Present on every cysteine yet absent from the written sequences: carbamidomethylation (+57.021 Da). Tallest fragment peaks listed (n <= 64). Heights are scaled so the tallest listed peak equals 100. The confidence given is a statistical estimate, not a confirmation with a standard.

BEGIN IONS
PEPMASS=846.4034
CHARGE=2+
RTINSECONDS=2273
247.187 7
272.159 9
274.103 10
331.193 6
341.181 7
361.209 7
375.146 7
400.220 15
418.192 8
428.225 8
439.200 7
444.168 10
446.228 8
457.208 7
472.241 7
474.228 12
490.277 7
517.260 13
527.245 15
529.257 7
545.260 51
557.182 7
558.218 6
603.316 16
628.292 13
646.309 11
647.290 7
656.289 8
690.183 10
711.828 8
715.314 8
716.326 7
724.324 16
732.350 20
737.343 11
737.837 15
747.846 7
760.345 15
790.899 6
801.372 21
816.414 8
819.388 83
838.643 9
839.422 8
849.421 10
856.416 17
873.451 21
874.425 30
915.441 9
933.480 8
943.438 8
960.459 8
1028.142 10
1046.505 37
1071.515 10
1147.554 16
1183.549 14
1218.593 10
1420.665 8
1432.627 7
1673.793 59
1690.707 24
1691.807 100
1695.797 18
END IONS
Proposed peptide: SLASDATNISENQDVK - 0.99
Mods: none | Matched intensity: 60% | Cleavages seen: 9 of 15 | Protein: DUF3347 domain-containing protein (Fjoh_3064, A5FFD9) | Stretches of unproven order: S1-A3, S4-D5, N12-Q13, D14-K16
Assigned peaks:
- b3, 272.159
- internal ASD, 274.103
- b4-H2O, 341.181
- y3, 361.209
- internal ATNI, 400.220
- y4-NH3, 472.241
- b5, 474.228
- a6, 517.260
- b6-H2O, 527.245
- b6, 545.260
- y5, 603.316
- b7-H2O, 628.292
- b7, 646.309
- y6-NH3, 715.314
- y6, 732.350
- y14-H2O 2+, 737.343
- y14-NH3 2+, 737.837
- b8, 760.345
- y7-H2O, 801.372
- y7, 819.388
- b9-NH3, 856.416
- y8-NH3, 915.441
- b10-NH3, 943.438
- b10, 960.459
- y9, 1046.505
- b11-H2O, 1071.515
- y10, 1147.554
- y11, 1218.593
- y13, 1420.665
- precursor, 1691.807

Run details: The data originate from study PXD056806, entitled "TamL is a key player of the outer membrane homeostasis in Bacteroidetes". The biological material was derived from Flavobacterium johnsoniae. Experimental condition: medium: CYE medium. Proteins were proteolysed with trypsin. Acquisition instrument: timsTOF Pro.